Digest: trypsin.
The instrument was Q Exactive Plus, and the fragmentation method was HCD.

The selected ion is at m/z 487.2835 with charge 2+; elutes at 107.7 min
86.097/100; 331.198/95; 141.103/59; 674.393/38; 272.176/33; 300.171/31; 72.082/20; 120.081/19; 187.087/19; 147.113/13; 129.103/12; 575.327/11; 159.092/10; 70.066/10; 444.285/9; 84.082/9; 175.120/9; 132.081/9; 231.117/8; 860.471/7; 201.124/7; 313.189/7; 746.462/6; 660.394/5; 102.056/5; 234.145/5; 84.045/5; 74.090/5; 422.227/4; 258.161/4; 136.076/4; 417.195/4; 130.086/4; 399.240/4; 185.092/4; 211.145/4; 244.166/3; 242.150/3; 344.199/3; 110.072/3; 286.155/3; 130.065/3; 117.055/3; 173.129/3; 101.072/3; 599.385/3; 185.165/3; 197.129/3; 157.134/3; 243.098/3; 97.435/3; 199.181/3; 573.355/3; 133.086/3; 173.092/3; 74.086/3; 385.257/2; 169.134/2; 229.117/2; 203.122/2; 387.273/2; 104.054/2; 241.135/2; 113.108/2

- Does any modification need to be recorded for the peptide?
  Nope.

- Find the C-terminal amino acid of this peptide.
  Lysine, symbol K.

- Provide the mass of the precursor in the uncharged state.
  The neutral mass is 972.552 Da, from (m/z − 1.00728) × 2.

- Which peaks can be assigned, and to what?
  147.113 -> y1 +K, 234.145 -> y2 +S, 331.198 -> y3 +P, 444.285 -> y4 +I, 575.327 -> y5 +M, 674.393 -> y6 +V, 860.471 -> y7 +W, 300.171 -> b2 +LW, 399.240 -> b3 +V, 129.103 -> y1-H2O, 130.086 -> y1-NH3, 313.189 -> y3-H2O, 422.227 -> y7-NH3(2+), 272.176 -> a2, 185.092 -> internal-PS, 203.122 -> internal-VM-CO, 211.145 -> internal-IP, 231.117 -> internal-VM, 258.161 -> internal-WV-CO, 286.155 -> internal-WV, 344.199 -> internal-VMI, 417.195 -> internal-WVM, 70.066 -> imm(P), 72.082 -> imm(V), 84.082 -> imm(K-NH3), 86.097 -> imm(L/I), 104.054 -> imm(M), 159.092 -> imm(W)

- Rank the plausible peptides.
  LWVMIPSK (99%)

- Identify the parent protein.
  Centromere protein C (Cenpc, P49452), residues 285 to 292; number of other genes with the same peptide: 1.